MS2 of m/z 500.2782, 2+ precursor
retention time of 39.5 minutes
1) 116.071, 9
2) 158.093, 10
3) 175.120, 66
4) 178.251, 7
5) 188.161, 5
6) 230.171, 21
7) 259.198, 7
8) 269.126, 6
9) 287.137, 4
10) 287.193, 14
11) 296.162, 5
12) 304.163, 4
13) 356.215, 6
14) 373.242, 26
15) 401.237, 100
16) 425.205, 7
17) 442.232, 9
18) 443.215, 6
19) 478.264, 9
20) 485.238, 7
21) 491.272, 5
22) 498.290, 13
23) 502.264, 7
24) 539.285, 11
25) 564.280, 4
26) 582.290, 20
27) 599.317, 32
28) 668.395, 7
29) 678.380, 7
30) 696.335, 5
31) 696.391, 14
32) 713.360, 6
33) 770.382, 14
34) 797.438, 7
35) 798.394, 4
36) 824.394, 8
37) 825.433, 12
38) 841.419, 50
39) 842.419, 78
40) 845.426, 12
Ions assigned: 175.120 y1+ +R; 304.163 y2+ +E; 502.264 y4+ +PT; 599.317 y5+ +P; 713.360 y6+ +N; 287.193 b1+ +[TMT6plex]-G; 401.237 b2+ +N; 498.290 b3+ +P; 696.391 b5+ +PT; 825.433 b6+ +E; 158.093 y1-NH3+; 287.137 y2-NH3+; 485.238 y4-NH3+; 582.290 y5-NH3+; 696.335 y6-NH3+; 678.380 b5-H2O+; 259.198 a1+; 373.242 a2+; 668.395 a5+; 797.438 a6+; 491.272 p-H2O++; 296.162 internal PPT; 425.205 internal PPTE; 230.171 whole tag
Sequence: [TMT6plex]-GNPPTER
Probability correct: 0.99
Modified residues: a TMT 6/10/11-plex tag on the N-terminus
Molecular formula: C39[13C]4H71N12[15N]O14
Calculated monoisotopic mass: 998.5348 Da
Precursor error: +7.0 ppm
Source protein: Phosphoribosylformylglycinamidine synthase (Dhaf_1471, B8FNZ8)
Taxon: Desulfitobacterium hafniense
Order not fixed by the main ion series: P4-T5

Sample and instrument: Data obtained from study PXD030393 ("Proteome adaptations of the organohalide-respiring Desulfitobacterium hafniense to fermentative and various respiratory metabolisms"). The sample was prepared from Desulfitobacterium hafniense DCB-2. Sample conditions: strain: DCB-2; material: cells; extract: OFF-Gel peptide fraction; fraction: 07. Protease for the digest: trypsin. Mass spectrometer Orbitrap Fusion Lumos, fragmentation HCD.